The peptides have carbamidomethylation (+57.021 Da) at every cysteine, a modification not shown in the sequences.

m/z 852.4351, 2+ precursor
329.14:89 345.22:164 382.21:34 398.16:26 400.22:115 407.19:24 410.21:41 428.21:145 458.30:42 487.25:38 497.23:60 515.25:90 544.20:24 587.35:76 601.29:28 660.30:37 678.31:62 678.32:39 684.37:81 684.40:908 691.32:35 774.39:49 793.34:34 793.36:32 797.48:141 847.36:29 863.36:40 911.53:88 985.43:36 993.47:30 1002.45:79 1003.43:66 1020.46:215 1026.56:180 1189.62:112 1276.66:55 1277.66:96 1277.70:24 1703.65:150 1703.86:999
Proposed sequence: GVGDVSYDNIPEIAVR
Confidence in the match: 99%
Mods: none
Theoretical neutral mass: 1702.8526 Da
Mass error: +1.8 ppm
Bonds covered: 11 of 15
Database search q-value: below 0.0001
Source protein: Putative auto-transporter adhesin head GIN domain-containing protein (CCNA_01303, A0A0H3C707)
Position in protein: 94-109
Protein's organism: Caulobacter vibrioides
Observed mass: 1702.856 Da
Residues whose order the peaks leave open: G1-V2, G3-D4, A14-R16
Assignments: precursor 1703.86, y6 684.40, b10 1020.46, y9 1026.56, y3 345.22, b5 428.21, y7 797.48, a5 400.22, y10 1189.62, b6 515.25, b4 329.14, y8 911.53, b10-H2O 1002.45, y5 587.35, b10-NH3 1003.43, b7 678.31, b6-H2O 497.23, y11 1276.66, y14++ 774.39, y4 458.30, b5-H2O 410.21, a6 487.25, b7-H2O 660.30, b8 793.34

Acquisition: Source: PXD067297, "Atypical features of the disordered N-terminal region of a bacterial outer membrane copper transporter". The sample derives from Caulobacter vibrioides NA1000. The digest was prepared with trypsin. Spectrometer: timsTOF Pro.